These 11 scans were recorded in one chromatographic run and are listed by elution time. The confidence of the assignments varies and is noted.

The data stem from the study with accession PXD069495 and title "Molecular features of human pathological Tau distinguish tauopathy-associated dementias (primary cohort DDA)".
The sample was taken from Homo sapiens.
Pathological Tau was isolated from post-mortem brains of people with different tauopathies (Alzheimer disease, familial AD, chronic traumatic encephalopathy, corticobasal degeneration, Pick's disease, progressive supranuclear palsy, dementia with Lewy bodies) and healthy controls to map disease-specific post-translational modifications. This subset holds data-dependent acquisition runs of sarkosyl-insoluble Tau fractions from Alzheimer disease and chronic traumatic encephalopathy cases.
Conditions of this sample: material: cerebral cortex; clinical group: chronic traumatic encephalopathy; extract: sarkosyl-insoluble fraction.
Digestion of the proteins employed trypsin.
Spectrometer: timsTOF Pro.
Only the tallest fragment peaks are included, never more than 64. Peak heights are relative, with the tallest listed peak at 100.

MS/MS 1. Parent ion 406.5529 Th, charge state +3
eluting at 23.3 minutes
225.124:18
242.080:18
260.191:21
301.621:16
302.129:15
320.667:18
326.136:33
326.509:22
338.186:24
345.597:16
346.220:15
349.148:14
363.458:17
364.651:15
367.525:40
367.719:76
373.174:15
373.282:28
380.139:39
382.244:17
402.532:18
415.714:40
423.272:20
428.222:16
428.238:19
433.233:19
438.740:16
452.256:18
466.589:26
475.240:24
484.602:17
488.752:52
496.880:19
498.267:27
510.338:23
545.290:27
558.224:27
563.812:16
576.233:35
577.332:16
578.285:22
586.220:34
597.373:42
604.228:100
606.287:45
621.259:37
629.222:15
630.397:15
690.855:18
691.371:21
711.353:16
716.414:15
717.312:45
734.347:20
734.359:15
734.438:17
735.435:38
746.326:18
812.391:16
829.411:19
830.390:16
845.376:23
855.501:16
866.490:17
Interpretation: (pyro)-ELQMHSHLLK
Assignment confidence: low, 55%
Labelled peaks: 373.282 -> y3, 510.338 -> y4, 597.373 -> y5, 734.438 -> y6, 367.719 -> y6^2+, 433.233 -> y7^2+, 225.124 -> b2, 845.376 -> b7, 716.414 -> y6-H2O, 488.752 -> y8-NH3^2+, 545.290 -> y9-NH3^2+, 338.186 -> SHL internal, 475.240 -> HSHL internal

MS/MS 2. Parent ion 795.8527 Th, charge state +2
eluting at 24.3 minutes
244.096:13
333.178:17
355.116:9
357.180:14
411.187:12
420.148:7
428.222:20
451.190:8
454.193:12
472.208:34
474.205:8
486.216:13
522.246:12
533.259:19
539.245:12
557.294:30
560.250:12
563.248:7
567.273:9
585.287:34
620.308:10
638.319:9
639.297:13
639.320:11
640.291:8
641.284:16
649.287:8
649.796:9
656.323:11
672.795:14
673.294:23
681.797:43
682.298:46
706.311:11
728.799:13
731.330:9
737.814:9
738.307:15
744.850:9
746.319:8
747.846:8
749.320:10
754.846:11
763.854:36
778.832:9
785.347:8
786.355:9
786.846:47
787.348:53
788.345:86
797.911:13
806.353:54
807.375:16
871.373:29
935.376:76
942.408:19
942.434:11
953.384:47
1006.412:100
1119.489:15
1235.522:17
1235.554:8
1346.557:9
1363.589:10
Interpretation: no confident match

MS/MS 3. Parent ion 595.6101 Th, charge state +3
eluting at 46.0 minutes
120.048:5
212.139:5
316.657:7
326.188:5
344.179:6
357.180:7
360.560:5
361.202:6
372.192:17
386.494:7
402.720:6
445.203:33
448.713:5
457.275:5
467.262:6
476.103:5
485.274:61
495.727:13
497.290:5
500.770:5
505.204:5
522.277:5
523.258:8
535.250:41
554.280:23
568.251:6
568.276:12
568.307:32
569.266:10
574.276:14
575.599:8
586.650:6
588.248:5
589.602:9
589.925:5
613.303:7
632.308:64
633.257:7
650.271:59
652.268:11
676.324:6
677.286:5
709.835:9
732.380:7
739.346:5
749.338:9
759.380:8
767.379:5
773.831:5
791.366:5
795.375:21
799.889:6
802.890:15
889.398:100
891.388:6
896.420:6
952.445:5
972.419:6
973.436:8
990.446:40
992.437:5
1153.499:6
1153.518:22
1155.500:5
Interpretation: KGADIM(ox)YTGT(-h2o)VDC(pam)WR
Assignment confidence: high, 90%
Formula: C77H117N21O24S2
Stretches of unproven order: K1-D4, G9-T10, W14-R15
Labelled peaks: 361.202 -> y2, 535.250 -> y3, 650.271 -> y4, 749.338 -> y5, 889.398 -> y7, 445.203 -> y7^2+, 990.446 -> y8, 495.727 -> y8^2+, 1153.518 -> y9, 372.192 -> b4, 485.274 -> b5, 632.308 -> b6, 316.657 -> b6^2+, 795.375 -> b7, 896.420 -> b8, 448.713 -> b8^2+, 568.276 -> b11^2+, 568.251 -> y9-H2O^2+, 467.262 -> b5-H2O, 568.307 -> b6-CH4SO, 457.275 -> a5, 767.379 -> a7, 574.276 -> prec-CH4SO^3+, 589.602 -> prec-H2O^3+, 357.180 -> GADI internal

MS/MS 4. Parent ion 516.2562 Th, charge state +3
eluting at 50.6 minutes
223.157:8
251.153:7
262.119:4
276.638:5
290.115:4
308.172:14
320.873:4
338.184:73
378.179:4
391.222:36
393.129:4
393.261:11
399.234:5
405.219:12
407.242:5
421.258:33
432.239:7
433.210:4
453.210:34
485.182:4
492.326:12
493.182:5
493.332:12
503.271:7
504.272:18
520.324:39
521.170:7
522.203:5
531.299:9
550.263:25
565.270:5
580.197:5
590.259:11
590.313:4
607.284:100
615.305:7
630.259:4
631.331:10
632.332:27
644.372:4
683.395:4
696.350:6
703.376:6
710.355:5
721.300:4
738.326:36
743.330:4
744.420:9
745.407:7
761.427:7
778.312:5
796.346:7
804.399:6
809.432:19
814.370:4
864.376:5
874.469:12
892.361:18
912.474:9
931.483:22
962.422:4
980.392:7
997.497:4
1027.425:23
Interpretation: HIGLVYS(-h2o)GMGPDYR
Assignment confidence: high, 90%
Formula: C70H103N19O19S
Species: Homo sapiens
Stretches of unproven order: H1-I2, S7-G8, Y13-R14
Labelled peaks: 338.184 -> y2, 453.210 -> y3, 550.263 -> y4, 607.284 -> y5, 738.326 -> y6, 864.376 -> y8, 1027.425 -> y9, 251.153 -> b2, 308.172 -> b3, 421.258 -> b4, 520.324 -> b5, 683.395 -> b6, 809.432 -> b8, 405.219 -> b8^2+, 997.497 -> b10, 590.259 -> y5-NH3, 721.300 -> y6-NH3, 778.312 -> y7-NH3, 696.350 -> y13-H2O^2+, 223.157 -> a2, 393.261 -> a4, 290.115 -> YS(-h2o)G internal

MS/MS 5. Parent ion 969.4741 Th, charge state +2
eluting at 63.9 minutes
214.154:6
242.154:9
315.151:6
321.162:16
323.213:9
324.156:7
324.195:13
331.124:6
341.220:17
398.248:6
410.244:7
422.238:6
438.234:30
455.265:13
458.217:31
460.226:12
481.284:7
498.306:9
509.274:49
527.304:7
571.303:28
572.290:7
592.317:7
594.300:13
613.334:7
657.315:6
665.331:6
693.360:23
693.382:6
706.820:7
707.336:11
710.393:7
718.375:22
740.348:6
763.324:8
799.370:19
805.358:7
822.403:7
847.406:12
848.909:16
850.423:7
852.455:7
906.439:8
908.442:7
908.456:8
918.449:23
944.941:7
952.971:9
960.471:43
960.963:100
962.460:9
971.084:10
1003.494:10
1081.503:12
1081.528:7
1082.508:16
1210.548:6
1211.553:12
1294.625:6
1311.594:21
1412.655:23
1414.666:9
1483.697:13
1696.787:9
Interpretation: QLVNATTEYAEFLHC(pam)K
Assignment confidence: very high, 99%
Formula: C86H132N22O27S
Species: Homo sapiens
Stretches of unproven order: Q1-L2, C15-K16
Labelled peaks: 321.162 -> y2, 458.217 -> y3, 571.303 -> y4, 718.375 -> y5, 847.406 -> y6, 918.449 -> y7, 1081.503 -> y8, 1210.548 -> y9, 1311.594 -> y10, 1412.655 -> y11, 706.820 -> y11^2+, 1483.697 -> y12, 799.370 -> y13^2+, 1696.787 -> y14, 848.909 -> y14^2+, 242.154 -> b2, 341.220 -> b3, 455.265 -> b4, 323.213 -> b3-H2O, 324.195 -> b3-NH3, 438.234 -> b4-NH3, 509.274 -> b5-NH3, 710.393 -> b7-H2O, 214.154 -> a2, 960.471 -> prec-H2O^2+, 960.963 -> prec-NH3^2+

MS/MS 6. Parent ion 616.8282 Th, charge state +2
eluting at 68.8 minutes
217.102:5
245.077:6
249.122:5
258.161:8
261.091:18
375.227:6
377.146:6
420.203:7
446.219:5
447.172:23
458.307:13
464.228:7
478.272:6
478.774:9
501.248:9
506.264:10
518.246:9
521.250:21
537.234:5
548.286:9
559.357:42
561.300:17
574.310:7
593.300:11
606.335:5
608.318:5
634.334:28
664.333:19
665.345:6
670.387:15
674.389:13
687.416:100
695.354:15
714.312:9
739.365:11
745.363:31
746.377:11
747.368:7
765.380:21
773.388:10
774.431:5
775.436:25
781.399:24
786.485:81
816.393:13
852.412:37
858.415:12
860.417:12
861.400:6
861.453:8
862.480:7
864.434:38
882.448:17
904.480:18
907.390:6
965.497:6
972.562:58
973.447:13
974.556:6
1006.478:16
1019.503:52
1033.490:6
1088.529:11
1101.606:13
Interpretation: MEWVQTIGLR
Assignment confidence: very high, 99%
Formula: C55H89N15O15S
Species: Homo sapiens
Stretches of unproven order: I7-R10
Labelled peaks: 458.307 -> y4, 559.357 -> y5, 687.416 -> y6, 786.485 -> y7, 972.562 -> y8, 1101.606 -> y9, 261.091 -> b2, 447.172 -> b3, 670.387 -> y6-NH3, 478.272 -> y8-NH3^2+, 608.318 -> prec-NH3^2+

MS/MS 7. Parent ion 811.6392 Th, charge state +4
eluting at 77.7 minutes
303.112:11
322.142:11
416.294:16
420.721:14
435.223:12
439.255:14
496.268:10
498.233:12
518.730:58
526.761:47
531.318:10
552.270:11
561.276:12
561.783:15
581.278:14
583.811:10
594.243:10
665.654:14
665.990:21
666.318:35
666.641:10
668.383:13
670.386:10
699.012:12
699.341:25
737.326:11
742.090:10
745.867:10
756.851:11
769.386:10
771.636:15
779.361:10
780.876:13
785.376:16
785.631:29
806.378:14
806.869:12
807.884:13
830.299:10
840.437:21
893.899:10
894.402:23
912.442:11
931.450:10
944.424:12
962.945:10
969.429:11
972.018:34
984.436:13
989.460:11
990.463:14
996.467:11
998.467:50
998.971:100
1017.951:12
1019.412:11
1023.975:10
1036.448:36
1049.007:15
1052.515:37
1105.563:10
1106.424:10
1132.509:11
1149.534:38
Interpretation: YASIC(pam)QQNGIVPIVEPEILPDGDHDLKR + an iron(III) ion in place of three protons (+52.911 Da) (site open)
Assignment confidence: low, 40%
Labelled peaks: 416.294 -> y3, 531.318 -> y4, 668.383 -> y5, 840.437 -> y7, 420.721 -> y7^2+, 1052.515 -> y9, 526.761 -> y9^2+, 779.361 -> y13^2+, 998.467 -> y17^2+, 665.990 -> y17^3+, 699.012 -> y18^3+, 322.142 -> b3, 435.223 -> b4, 737.326 -> b6, 1036.448 -> b9, 1149.534 -> b10, 989.460 -> y17-H2O^2+, 1019.412 -> b9-NH3, 1132.509 -> b10-NH3, 439.255 -> PIVE internal, 666.318 -> y17^3+ isotope, 699.341 -> y18^3+ isotope, 998.971 -> y17^2+ isotope

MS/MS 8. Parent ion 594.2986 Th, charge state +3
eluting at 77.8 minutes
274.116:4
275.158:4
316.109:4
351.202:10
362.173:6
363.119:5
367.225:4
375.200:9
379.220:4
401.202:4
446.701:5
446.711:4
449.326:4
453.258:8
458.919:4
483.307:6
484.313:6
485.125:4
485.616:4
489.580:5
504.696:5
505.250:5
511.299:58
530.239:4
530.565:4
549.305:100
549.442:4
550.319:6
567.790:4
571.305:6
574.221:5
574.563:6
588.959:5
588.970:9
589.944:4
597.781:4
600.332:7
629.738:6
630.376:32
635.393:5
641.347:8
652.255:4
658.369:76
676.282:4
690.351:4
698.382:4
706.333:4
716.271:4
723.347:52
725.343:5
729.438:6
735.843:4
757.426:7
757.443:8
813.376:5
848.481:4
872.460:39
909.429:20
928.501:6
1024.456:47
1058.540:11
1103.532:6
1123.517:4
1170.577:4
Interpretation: (+26)-RSIQFVDWC(pam)PTGFK
Assignment confidence: moderate, 75%
Labelled peaks: 351.202 -> y3, 549.305 -> y5, 275.158 -> y5^2+, 723.347 -> y6, 362.173 -> y6^2+, 909.429 -> y7, 1024.456 -> y8, 1123.517 -> y9, 511.299 -> b4, 658.369 -> b5, 757.443 -> b6, 379.220 -> b6^2+, 872.460 -> b7, 1058.540 -> b8, 706.333 -> y6-NH3, 446.701 -> y7-NH3^2+, 641.347 -> b5-NH3, 735.843 -> b12-NH3^2+, 630.376 -> a5, 729.438 -> a6, 375.200 -> QFV internal

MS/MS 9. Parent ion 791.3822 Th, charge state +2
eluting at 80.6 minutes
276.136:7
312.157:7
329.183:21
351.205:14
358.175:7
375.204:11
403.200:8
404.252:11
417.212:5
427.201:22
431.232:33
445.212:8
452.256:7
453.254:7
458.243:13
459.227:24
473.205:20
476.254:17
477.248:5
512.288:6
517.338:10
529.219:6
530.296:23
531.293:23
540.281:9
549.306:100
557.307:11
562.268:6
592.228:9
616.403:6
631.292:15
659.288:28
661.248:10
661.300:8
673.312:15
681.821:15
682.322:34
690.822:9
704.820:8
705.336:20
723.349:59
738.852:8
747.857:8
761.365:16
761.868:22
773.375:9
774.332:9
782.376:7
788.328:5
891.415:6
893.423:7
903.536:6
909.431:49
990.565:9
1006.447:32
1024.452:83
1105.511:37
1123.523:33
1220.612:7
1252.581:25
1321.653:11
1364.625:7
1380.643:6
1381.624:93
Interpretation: SIQ(-nh3)FVDWC(pam)PTGFK
Assignment confidence: low, 55%
Labelled peaks: 351.205 -> y3, 452.256 -> y4, 549.306 -> y5, 723.349 -> y6, 909.431 -> y7, 1024.452 -> y8, 1123.523 -> y9, 562.268 -> y9^2+, 1381.624 -> y11, 747.857 -> y12^2+, 312.157 -> b3, 459.227 -> b4, 673.312 -> b6, 531.293 -> y5-H2O, 705.336 -> y6-H2O, 891.415 -> y7-H2O, 1006.447 -> y8-H2O, 1105.511 -> y9-H2O, 1252.581 -> y10-H2O, 1364.625 -> y11-NH3, 682.322 -> y11-H2O^2+, 738.852 -> y12-H2O^2+, 540.281 -> b5-H2O, 431.232 -> a4, 782.376 -> prec-H2O^2+, 358.175 -> Q(-nh3)FV internal, 403.200 -> PTGF internal, 473.205 -> Q(-nh3)FVD internal

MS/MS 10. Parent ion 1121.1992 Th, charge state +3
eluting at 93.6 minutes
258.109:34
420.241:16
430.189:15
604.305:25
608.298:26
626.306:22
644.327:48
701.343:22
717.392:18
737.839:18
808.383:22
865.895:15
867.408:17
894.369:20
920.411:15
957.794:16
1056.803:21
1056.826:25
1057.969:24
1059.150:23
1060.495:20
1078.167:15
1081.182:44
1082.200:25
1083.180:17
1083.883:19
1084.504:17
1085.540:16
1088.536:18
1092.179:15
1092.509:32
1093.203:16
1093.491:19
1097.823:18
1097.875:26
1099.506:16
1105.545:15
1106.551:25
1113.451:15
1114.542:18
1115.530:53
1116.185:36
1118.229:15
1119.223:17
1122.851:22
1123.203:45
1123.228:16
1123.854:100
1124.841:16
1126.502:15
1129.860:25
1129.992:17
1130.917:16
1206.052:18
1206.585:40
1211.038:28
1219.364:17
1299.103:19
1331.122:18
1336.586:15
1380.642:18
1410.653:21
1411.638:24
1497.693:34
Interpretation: GAEIATTGQLYAAWDGGLDHC(pam)SP(ox)GWLADGSVR
Assignment confidence: very low, 35%
Labelled peaks: 604.305 -> y6, 717.392 -> y7, 1057.969 -> y19^2+, 1093.491 -> y20^2+, 1331.122 -> y24^2+, 258.109 -> b3, 644.327 -> b7, 701.343 -> b8, 1105.545 -> b11, 1084.504 -> y20-H2O^2+, 626.306 -> b7-H2O, 1088.536 -> b11-NH3, 1092.509 -> b21-H2O^2+, 1115.530 -> prec-NH3^3+

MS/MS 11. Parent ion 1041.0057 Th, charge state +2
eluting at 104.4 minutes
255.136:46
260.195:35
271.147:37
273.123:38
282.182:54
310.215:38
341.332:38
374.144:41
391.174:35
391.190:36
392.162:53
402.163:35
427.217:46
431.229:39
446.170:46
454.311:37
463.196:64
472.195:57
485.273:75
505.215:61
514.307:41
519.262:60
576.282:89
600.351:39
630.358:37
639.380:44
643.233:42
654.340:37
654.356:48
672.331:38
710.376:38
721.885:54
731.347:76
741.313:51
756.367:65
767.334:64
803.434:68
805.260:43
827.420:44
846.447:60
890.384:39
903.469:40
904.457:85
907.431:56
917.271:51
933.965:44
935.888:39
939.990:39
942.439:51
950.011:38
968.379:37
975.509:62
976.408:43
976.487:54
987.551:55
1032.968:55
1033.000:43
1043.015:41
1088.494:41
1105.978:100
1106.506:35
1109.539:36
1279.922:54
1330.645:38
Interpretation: EWTNEVFSLATNLLAQNM
Assignment confidence: moderate, 70%
Labelled peaks: 392.162 -> y3, 463.196 -> y4, 576.282 -> y5, 904.457 -> y8, 975.509 -> y9, 1106.506 -> b9, 446.170 -> y4-NH3, 672.331 -> y6-NH3, 643.233 -> b5-NH3, 741.313 -> b6-H2O, 976.408 -> b8-NH3, 1088.494 -> b9-H2O